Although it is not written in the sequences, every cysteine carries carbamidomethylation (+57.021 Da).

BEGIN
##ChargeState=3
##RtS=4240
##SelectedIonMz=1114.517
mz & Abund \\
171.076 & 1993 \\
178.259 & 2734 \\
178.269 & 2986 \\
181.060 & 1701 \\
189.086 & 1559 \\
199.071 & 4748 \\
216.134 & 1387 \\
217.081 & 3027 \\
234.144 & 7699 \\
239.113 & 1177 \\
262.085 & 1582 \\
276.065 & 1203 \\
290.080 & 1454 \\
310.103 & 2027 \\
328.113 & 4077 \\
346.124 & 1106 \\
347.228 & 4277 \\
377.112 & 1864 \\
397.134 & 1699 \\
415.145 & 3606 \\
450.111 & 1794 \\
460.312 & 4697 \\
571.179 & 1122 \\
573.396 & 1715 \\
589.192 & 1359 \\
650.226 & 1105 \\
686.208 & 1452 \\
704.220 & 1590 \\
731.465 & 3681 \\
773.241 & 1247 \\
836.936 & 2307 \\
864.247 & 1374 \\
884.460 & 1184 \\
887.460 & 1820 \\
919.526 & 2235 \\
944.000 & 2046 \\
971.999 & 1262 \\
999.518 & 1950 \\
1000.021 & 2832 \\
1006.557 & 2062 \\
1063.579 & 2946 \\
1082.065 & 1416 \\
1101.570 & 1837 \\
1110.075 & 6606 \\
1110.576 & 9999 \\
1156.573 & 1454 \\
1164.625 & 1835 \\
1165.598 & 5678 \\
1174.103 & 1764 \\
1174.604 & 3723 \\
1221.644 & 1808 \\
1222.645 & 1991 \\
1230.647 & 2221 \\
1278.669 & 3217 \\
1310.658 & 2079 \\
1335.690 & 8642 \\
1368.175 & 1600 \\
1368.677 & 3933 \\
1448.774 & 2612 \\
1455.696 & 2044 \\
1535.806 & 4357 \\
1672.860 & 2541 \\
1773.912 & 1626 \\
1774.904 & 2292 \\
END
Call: no reliable match
Observed mass: 3340.529 Da

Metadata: Recorded for this sample: organism: Papio (baboon). Cleavage enzyme: trypsin. The mass spectrometer used was Orbitrap Fusion Lumos, with HCD as the fragmentation method.